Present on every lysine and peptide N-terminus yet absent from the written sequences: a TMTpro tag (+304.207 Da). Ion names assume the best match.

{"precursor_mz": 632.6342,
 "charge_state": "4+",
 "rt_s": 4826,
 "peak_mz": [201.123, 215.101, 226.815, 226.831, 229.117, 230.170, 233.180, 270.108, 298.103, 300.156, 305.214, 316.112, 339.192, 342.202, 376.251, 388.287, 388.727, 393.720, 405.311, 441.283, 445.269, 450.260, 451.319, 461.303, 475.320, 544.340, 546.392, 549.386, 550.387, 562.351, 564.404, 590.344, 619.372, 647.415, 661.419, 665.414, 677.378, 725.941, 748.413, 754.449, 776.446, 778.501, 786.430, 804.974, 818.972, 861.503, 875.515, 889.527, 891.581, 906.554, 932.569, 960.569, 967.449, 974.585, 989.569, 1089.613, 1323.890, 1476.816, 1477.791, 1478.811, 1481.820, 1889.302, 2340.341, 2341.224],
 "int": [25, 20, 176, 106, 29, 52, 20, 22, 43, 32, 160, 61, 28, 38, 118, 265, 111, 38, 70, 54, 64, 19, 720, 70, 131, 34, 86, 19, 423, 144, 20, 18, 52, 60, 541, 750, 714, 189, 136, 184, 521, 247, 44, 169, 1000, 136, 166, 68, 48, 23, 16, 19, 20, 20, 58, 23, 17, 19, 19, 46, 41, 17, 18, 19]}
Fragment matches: b10++ 818.972, y3 665.414, y1 451.319, b4 677.378, b7++ 661.419, b5 776.446, y2 550.387, y4 778.501, b8++ 725.941, b9++ 754.449, b11++ 875.515, cleaved tag 305.214, b3 562.351, internal-KEGE 748.413, b2 475.320, b1 376.251, internal-LK 546.392, b6 889.527, internal-EGE 316.112, b13++ 989.569, internal-KEG 619.372, y5 891.581, internal-EGE-H2O 298.103, internal-IID 342.202, b3-H2O 544.340, internal-GEI 300.156, internal-ID 229.117, internal-ID-CO 201.123, y12-H2O++ 974.585, internal-DV 215.101
Best candidate: AVSDVLKEGEIIDVK, confident, 99%
Elemental formula: C95[13C]21H198N20[15N]6O34

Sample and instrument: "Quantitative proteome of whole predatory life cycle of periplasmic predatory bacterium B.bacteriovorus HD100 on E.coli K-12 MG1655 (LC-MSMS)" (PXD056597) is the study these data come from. Material from Bdellovibrio bacteriovorus HD100 was analysed. Recorded for this sample: strain: HD100 and K-12 MG1655; material: cell pellet; genotype: wild type; medium: Ca/HEPES buffer. Protein digestion was performed with trypsin. The instrument in this experiment was Orbitrap Fusion Lumos.